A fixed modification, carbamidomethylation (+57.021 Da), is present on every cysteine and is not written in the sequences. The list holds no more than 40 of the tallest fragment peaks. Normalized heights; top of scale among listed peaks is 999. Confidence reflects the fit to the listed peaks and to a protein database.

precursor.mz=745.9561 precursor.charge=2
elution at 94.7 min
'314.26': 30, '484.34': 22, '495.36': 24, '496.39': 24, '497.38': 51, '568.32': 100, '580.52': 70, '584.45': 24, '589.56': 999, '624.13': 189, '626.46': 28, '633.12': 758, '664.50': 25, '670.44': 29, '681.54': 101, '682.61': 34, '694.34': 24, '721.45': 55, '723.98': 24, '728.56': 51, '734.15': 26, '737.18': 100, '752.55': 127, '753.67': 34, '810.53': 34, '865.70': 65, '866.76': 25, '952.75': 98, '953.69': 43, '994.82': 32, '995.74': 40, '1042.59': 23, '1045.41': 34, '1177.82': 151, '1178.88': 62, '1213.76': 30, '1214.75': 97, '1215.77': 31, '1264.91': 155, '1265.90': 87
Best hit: LISPQSIAIATAAVK[Label:13C(6)15N(2)] 0.99
Elemental formula: C61[13C]6H119N15[15N]2O20 | Matched intensity: 85% | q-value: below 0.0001
Annotated peaks:
b3 314.26
y5 497.38
y6 568.32
y12++ 589.56
y13-H2O++ 624.13
b6 626.46
y13++ 633.12
y7-NH3 664.50
y7 681.54
y7 isotope 682.61
b7-H2O 721.45
precursor-H2O++ 737.18
y8 752.55
y8 isotope 753.67
b8 810.53
y9 865.70
y9 isotope 866.76
y10 952.75
y10 isotope 953.69
b10 994.82
y12 1177.82
y12 isotope 1178.88
y13 1264.91
y13 isotope 1265.90

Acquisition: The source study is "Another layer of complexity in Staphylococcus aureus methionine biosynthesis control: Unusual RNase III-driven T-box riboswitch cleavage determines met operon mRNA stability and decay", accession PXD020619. Biological source: Staphylococcus aureus subsp. aureus str. Newman. Enzyme used for proteolysis: trypsin. Fragmentation technique: CID. MS2 resolution: low (0.5 m/z tolerance).